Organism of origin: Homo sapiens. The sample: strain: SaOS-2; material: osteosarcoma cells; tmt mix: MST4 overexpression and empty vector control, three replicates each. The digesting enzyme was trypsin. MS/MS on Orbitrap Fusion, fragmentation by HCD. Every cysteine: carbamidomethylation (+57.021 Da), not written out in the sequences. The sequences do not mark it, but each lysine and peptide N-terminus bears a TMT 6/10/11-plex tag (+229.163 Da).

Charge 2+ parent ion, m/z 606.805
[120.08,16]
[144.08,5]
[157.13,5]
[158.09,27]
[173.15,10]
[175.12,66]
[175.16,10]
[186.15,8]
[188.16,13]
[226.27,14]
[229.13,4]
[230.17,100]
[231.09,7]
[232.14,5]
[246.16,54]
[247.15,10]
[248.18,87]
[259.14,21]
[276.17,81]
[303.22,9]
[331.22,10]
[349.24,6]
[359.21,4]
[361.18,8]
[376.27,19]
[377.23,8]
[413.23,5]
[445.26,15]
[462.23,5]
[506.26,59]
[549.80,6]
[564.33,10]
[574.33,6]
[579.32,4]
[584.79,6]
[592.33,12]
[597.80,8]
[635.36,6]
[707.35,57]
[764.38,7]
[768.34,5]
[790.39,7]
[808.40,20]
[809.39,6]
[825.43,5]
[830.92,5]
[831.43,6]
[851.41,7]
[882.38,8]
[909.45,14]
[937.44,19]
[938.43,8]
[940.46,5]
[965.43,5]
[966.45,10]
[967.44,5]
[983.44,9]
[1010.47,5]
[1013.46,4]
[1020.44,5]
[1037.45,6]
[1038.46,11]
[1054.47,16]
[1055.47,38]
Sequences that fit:
1) TNFDTETR	0.99
Formula: C48[13C]4H82N13[15N]O19; Share of listed intensity explained: 54%; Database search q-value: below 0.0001; Protein match: Centrosomal protein of 97 kDa (CEP97, Q8IW35); Residues: 789-796; Precursor neutral mass: 1211.595 Da; Residues the ladder does not order: none
Matched peaks: 120.08 immonium F, 158.09 y1-NH3, 175.12 y1, 230.17 cleaved tag, 231.09 int TE, 259.14 y2-NH3, 276.17 y2, 303.22 a1, 331.22 b1, 445.26 b2, 506.26 y4, 564.33 a3, 592.33 b3, 597.80 precursor-H2O++, 707.35 b4, 790.39 b5-H2O, 808.40 b5, 909.45 a6, 937.44 b6